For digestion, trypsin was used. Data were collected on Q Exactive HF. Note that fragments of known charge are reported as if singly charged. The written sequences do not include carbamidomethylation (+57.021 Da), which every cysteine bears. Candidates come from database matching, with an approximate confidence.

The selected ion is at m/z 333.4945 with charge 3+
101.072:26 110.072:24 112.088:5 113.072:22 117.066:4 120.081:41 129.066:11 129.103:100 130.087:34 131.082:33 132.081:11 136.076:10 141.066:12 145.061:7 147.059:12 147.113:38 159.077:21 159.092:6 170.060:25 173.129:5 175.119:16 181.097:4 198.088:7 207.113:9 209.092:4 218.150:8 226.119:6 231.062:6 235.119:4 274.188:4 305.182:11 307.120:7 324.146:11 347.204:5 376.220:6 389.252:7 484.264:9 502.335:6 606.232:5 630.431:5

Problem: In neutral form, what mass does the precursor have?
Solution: 997.462 Da, obtained as 3 × (m/z − 1.00728).

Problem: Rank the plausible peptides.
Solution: WHPSDASAK - confident

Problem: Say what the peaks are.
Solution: y1 = 147.11 | y2 = 218.15 | y3 = 305.18 | y4 = 376.22 | b2 = 324.15 | y1-H2O = 129.10 | y1-NH3 = 130.09 | Imm-H = 110.07 | Imm-W = 159.09

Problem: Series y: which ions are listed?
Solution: y1, y2, y3 and y4.

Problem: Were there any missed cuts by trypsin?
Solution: Missed sites: 0.

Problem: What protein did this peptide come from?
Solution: Tuftelin-interacting protein 11 (Tfip11, Q9ERA6), residues 582 to 590.

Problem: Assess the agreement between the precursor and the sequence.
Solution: By calculation the m/z is 333.4945, which means an error of -0.1 ppm.